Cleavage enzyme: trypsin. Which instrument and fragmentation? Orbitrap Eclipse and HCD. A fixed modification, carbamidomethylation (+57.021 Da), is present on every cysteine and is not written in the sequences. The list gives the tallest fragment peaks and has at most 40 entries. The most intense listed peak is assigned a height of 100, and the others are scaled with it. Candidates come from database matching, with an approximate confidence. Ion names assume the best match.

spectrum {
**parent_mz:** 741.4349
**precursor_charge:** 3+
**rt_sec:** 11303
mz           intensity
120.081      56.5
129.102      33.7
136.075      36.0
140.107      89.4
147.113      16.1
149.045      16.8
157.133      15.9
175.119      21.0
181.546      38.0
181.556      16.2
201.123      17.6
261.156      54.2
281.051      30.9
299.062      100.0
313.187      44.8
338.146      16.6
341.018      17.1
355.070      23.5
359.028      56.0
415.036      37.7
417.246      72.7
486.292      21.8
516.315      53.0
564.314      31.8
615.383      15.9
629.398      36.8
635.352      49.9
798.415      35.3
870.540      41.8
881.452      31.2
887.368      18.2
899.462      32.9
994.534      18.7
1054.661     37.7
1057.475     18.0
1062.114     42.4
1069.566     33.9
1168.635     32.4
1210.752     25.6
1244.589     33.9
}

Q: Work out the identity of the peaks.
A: 417.246 = y4, 261.156 = y2, 516.315 = y5, 635.352 = b6, 313.187 = internal-K(prop)Q, 870.540 = y8, 1054.661 = y9, 629.398 = y6, 136.075 = Imm-Y, 798.415 = b7, 1069.566 = b10, 129.102 = y1-H2O, 899.462 = b8, 1168.635 = b11, 564.314 = b5, 881.452 = b8-H2O, 1210.752 = y11, 994.534 = b9-H2O, 338.146 = b3, 147.113 = y1

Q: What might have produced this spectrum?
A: EHALLAYTLGVK(prop)QLIVGVNK
Chance of being right: 90%